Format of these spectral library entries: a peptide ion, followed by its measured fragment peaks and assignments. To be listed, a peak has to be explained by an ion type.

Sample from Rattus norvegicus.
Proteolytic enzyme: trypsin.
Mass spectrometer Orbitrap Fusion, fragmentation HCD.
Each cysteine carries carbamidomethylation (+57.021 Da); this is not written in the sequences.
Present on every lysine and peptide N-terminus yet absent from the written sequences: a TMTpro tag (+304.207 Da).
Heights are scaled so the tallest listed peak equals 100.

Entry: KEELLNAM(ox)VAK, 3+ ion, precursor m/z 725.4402
305.214 70 whole tag
451.320 96 y(1)
498.304 73 b(3)^2+
522.357 100 y(2)
554.846 88 b(4)^2+
611.389 47 b(5)^2+
621.425 52 y(3)
668.410 93 b(6)^2+
703.929 75 b(7)^2+
704.106 47 p-CH4SO^3+
704.464 22 y(4)-CH4SO
775.500 31 y(5)-CH4SO
777.445 12 b(8)^2+
777.947 14 b(8)^2+ M+1
889.542 22 y(6)-CH4SO
977.596 23 b(3)-H2O
Conf.: firm